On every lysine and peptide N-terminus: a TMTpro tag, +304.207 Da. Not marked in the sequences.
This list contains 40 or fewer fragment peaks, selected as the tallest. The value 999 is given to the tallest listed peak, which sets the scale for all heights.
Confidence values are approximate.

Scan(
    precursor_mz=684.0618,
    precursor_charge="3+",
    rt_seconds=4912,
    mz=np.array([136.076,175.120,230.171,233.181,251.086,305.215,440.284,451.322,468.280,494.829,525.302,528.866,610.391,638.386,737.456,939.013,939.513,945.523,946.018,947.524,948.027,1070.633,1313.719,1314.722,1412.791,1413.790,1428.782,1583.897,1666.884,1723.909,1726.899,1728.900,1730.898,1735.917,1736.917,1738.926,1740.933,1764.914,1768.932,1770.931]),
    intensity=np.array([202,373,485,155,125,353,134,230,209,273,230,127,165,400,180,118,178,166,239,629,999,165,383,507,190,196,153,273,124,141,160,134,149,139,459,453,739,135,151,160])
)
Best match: YGLVGGEGGKTTFR [strong]
PTMs: only the fixed ones
Formula: C80[13C]14H150N20[15N]4O26
Calculated monoisotopic mass: 2049.1504 Da
Precursor error: +6.4 ppm
Share of listed intensity explained: 34%
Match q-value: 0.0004
Protein match: Tenascin-R (Tnr, Q8BYI9)
Location: 538-551
Taxon: Mus musculus
Residues the ladder does not order: G5-E7, G8-F13
Fragment ions:
- 136.076: imm. Y
- 175.120: y1
- 305.215: tag ion
- 440.284: a1
- 468.280: b1
- 525.302: b2
- 610.391: a3
- 638.386: b3
- 737.456: b4
- 1070.633: y7
- 1313.719: y10
- 1314.722: y10 13C
- 1412.791: y11
- 1413.790: y11 13C

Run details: The specimen is from Mus musculus. Sample conditions: run type: fraction series; material: cerebellum; fraction: 20. Proteolysis: trypsin. Recorded with HCD fragmentation (instrument: Orbitrap Exploris 480).